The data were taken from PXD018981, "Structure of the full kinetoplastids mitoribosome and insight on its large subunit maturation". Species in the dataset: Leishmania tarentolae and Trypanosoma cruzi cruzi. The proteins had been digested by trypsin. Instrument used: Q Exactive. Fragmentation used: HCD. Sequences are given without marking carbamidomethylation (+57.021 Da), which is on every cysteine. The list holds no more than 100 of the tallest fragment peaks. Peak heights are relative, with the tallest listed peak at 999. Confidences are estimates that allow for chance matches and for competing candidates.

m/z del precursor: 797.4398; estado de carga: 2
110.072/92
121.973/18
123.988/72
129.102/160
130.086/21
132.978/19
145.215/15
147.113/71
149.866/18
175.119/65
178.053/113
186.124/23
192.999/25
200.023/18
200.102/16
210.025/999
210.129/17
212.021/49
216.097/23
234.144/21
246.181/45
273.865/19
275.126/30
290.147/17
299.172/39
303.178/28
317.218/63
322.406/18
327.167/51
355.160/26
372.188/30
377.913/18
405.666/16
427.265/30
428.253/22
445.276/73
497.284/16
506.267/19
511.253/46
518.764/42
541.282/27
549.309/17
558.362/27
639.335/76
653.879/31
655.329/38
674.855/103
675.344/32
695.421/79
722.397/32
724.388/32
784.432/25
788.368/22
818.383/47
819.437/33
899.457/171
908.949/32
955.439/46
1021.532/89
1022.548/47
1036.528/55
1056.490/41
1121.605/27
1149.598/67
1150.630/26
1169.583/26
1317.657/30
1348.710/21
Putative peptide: TADNRIIDHIQAVK
Estimated confidence: near certain
Chemical formula: C68H116N22O22 | Calculated monoisotopic mass: 1592.8635 Da | Mass error: +1.0 ppm
Labelled peaks:
imm H	110.07
y1-H2O	129.10
y1-NH3	130.09
y1	147.11
y2	246.18
internal-QAV	299.17
y3	317.22
y4-H2O	427.27
y4-NH3	428.25
y4	445.28
b9 2+	518.76
y5	558.36
b11 2+	639.34
y11 2+	653.88
b12 2+	674.86
y6	695.42
b13 2+	724.39
b7	784.43
b8	899.46
b9	1036.53
a10	1121.61
b10	1149.60
b12	1348.71